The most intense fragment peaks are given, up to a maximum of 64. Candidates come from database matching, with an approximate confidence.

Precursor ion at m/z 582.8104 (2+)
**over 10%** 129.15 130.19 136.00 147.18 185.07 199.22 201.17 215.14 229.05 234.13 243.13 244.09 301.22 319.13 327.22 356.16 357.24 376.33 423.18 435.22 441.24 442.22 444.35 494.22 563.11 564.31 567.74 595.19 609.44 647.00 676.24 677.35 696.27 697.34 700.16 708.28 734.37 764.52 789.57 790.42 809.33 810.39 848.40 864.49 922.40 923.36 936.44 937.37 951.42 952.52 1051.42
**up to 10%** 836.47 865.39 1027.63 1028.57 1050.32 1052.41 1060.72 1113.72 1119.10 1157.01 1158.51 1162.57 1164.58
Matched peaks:
mz,ion
147.18,y(1) +K
423.18,y(3) +FE
494.22,y(4) +A
696.27,y(6) +SD
809.33,y(7) +I
922.40,y(8) +L
1051.42,y(9) +E
243.13,b(2) +LE
356.16,b(3) +L
129.15,y(1)-H2O
215.14,a(2)
441.24,a(4)
697.34,y(6) isotope
810.39,y(7) isotope
923.36,y(8) isotope
1052.41,y(9) isotope
Candidate peptides:
1. LELISDAFEK, probability 99%
Chemical formula: C53H85N11O18
Calculated monoisotopic mass: 1163.6074 Da
Error: -1.0 ppm
Share of listed intensity explained: 40%
Bond coverage: 7 of 9
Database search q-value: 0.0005
Precursor neutral mass: 1163.606 Da
Residues whose order the peaks leave open: S5-D6, F8-E9

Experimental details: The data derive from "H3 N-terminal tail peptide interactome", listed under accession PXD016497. The biological source of the sample is Xenopus laevis. Protease for the digest: trypsin. Mass spectrometer Orbitrap Fusion, fragmentation HCD. MS2 resolution: low (0.5 m/z tolerance).